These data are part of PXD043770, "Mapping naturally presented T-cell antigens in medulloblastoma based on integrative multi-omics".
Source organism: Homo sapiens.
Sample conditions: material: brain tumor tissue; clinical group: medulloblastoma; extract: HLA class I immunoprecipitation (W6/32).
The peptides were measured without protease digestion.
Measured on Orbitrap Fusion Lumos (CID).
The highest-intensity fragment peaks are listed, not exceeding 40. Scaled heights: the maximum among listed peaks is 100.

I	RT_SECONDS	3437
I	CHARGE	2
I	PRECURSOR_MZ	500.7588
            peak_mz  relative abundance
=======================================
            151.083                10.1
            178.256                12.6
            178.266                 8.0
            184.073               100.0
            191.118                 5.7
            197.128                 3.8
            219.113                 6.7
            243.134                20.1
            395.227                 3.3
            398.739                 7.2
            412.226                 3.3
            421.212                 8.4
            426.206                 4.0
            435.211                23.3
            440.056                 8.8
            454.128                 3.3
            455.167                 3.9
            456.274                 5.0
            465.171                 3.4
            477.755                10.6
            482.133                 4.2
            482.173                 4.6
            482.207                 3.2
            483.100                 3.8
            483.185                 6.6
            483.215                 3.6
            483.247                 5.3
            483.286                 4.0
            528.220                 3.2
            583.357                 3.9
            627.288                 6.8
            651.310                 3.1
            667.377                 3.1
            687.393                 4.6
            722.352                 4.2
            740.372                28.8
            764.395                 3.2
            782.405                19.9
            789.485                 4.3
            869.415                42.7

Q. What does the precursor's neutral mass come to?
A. The expression (m/z − 1.00728) × 2 evaluates to 999.503 Da.

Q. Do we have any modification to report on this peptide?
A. None to report.

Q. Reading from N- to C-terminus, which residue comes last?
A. Leucine or isoleucine, symbol L/I.

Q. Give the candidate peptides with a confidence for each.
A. FADGHVLEL
Estimated confidence: 0.99

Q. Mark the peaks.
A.
- a2, 191.118
- b2, 219.113
- y2-H2O, 243.134
- b8-H2O++, 426.206
- b8++, 435.211
- b5, 528.220
- b6, 627.288
- y6, 667.377
- b7, 740.372
- y7-H2O, 764.395
- y7, 782.405
- b8, 869.415

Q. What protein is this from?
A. Nischarin (NISCH, Q9Y2I1), residues 966 to 974.